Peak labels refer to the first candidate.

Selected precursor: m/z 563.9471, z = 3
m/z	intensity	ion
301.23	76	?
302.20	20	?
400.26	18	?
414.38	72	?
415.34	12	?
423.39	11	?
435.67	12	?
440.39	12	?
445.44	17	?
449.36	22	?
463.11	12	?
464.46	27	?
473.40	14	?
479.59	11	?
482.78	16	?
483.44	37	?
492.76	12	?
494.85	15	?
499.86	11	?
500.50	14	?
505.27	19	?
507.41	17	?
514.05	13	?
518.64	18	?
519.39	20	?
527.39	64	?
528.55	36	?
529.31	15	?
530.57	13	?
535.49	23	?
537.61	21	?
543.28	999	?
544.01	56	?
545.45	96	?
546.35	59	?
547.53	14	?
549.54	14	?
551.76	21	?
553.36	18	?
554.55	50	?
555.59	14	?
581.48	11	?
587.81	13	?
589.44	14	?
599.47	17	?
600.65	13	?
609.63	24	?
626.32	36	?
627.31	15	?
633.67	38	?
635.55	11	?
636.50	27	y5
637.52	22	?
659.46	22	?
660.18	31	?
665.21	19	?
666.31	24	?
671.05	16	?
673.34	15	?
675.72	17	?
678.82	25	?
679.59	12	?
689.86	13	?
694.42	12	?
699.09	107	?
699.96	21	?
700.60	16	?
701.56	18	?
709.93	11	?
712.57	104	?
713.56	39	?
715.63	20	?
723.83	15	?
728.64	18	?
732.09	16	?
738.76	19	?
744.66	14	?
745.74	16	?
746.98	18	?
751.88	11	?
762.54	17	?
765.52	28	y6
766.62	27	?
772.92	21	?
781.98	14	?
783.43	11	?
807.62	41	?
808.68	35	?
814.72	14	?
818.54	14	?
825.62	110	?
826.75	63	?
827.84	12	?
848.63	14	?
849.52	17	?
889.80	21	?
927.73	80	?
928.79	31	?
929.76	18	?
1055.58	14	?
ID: YGFHGISYEYIVNK (strong, 90%)
Molecular formula: C81H112N18O22; Calculated mass: 1688.8199 Da; Explained intensity: 2%; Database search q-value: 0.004; Protein: Acetate kinase (ackA, Q6MTX5); Measured neutral mass: 1688.819 Da; Residues whose order the peaks leave open: Y1-Y8, Y10-K14

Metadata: Species in the dataset: Mycoplasmoides genitalium G37 and Mycoplasma mycoides subsp. capri str. GM12. The sample: strain: JCVI-Syn3A; material: membrane-enriched cell fraction; genotype: synthetic minimal genome; medium: SP4 medium with 3 mg/mL maltose; time: stationary phase; extract: trypsin/Lys-C digest, C18 cleanup. Proteins were digested with trypsin. Which instrument? LTQ Orbitrap Velos Pro. Expect fragment mass errors of up to 0.5 m/z.